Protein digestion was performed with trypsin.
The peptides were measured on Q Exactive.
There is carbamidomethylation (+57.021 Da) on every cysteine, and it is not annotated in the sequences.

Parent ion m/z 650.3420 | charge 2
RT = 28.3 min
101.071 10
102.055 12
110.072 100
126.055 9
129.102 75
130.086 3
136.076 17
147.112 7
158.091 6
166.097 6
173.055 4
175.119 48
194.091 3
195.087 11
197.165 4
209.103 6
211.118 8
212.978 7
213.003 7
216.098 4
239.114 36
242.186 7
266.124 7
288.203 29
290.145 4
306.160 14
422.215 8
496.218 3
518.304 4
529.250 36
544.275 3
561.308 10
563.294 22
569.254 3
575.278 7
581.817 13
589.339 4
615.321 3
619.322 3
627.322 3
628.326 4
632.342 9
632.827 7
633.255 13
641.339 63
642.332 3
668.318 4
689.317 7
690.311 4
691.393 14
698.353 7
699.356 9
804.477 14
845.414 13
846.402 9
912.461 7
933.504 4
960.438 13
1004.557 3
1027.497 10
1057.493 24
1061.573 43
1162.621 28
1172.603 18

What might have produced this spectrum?
HTGAELKGPFSR
How sure: 99%
Next best: none

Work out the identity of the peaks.
175.119 → y1+
563.294 → y5+
691.393 → y6+
804.477 → y7+
933.504 → y8+
1004.557 → y9+
1061.573 → y10+
1162.621 → y11+
581.817 → y11++
239.114 → b2+
496.218 → b5+
158.091 → y1-NH3+
211.118 → a2+
641.339 → precursor-H2O++
242.186 → int(LK)
102.055 → imm(E)
110.072 → imm(H)